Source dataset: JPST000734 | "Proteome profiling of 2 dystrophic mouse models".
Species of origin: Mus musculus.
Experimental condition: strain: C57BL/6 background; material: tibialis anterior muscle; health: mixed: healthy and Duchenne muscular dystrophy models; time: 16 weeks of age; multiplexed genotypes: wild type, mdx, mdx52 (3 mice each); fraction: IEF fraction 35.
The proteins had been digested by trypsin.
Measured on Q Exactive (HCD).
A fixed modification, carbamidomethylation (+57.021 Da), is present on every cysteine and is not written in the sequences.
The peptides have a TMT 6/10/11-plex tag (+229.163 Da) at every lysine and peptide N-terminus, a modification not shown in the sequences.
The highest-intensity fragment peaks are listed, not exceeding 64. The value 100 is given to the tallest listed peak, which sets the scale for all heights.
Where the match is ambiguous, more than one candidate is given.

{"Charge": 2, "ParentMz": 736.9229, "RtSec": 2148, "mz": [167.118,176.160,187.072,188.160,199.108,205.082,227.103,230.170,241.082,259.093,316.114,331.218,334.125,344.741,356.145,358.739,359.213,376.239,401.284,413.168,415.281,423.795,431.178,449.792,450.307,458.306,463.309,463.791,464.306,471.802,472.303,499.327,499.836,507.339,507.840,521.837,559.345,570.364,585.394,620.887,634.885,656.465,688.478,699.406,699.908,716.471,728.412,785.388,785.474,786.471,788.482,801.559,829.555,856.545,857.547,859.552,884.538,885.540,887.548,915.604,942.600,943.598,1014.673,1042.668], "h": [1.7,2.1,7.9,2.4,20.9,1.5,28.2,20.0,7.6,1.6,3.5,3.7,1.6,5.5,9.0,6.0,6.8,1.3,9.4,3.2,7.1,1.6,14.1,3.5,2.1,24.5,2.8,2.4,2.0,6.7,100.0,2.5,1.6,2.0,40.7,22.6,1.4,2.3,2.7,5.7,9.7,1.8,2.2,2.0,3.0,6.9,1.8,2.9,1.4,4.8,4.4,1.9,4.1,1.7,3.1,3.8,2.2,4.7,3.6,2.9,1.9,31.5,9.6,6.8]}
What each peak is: 205.082 (y2 +EG), 334.125 (y3 +E), 431.178 (y4 +P), 359.213 (b1 +E), 716.471 (b2 +K), 829.555 (b3 +L), 943.598 (b4 +N), 472.303 (b4(2+)), 1042.668 (b5 +V), 521.837 (b5(2+)), 570.364 (b6(2+) +P), 634.885 (b7(2+) +E), 699.406 (b8(2+) +E), 187.072 (y2-H2O), 316.114 (y3-H2O), 413.168 (y4-H2O), 463.791 (b4-NH3(2+)), 331.218 (a1), 688.478 (a2), 801.559 (a3), 915.604 (a4), 1014.673 (a5), 728.412 (p-NH3(2+)), 199.108 (int. PE-CO), 227.103 (int. PE), 241.082 (int. EE-H2O), 259.093 (int. EE), 356.145 (int. PEE), 585.394 (int. KLN), 230.170 (tag ion), 699.908 (b8(2+) M+1)
Rank 1: EKLNVPEEG - very strong, 99%
Mods: only the fixed ones | Calculated monoisotopic mass: 1471.8288 Da | Precursor error: +1.7 ppm | Bond coverage: 8 of 8 | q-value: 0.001 | Protein: Dehydrogenase/reductase SDR family member 7C (Dhrs7c, Q8CHS7) | Organism: Mus musculus | Measured neutral mass: 1471.831 Da | Residues the ladder does not order: none